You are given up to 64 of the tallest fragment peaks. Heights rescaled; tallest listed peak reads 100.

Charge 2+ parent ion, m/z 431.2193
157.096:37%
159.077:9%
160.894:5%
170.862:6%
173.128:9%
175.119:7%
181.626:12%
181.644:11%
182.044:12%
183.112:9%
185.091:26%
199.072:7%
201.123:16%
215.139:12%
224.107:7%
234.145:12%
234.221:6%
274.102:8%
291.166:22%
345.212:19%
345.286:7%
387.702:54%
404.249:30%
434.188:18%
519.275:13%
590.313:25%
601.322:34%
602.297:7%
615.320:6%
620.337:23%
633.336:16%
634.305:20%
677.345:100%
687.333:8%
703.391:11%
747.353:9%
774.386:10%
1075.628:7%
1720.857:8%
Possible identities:
  SPSADIGSK | 99%
Formula: C35H60N10O15
Monoisotopic mass: 860.4240 Da
Share of listed intensity explained: 51%
Cleavages seen: 7 of 8
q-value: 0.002
Measured neutral mass: 860.424 Da
Residues whose order the peaks leave open: S8-K9
Explained peaks:
157.096:37% (a2)
159.077:9% (SA internal)
160.894:5% (unknown)
170.862:6% (unknown)
173.128:9% (unknown)
175.119:7% (unknown)
181.626:12% (unknown)
181.644:11% (unknown)
182.044:12% (unknown)
183.112:9% (unknown)
185.091:26% (b2)
199.072:7% (unknown)
201.123:16% (unknown)
215.139:12% (unknown)
224.107:7% (unknown)
234.145:12% (y2)
234.221:6% (unknown)
274.102:8% (SAD internal)
291.166:22% (y3)
345.212:19% (unknown)
345.286:7% (unknown)
387.702:54% (y8++)
404.249:30% (y4)
434.188:18% (unknown)
519.275:13% (y5)
590.313:25% (y6)
601.322:34% (unknown)
602.297:7% (unknown)
615.320:6% (unknown)
620.337:23% (unknown)
633.336:16% (unknown)
634.305:20% (unknown)
677.345:100% (y7)
687.333:8% (unknown)
703.391:11% (unknown)
747.353:9% (unknown)
774.386:10% (unknown)
1075.628:7% (unknown)
1720.857:8% (unknown)

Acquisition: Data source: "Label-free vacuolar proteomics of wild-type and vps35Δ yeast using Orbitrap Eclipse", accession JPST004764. Source organism: Saccharomyces cerevisiae. Experimental condition: strain: BY4741; material: isolated vacuoles; genotype: wild type; time: stationary phase. The peptides result from digestion with trypsin. Instrument: Orbitrap Eclipse (fragmentation by HCD).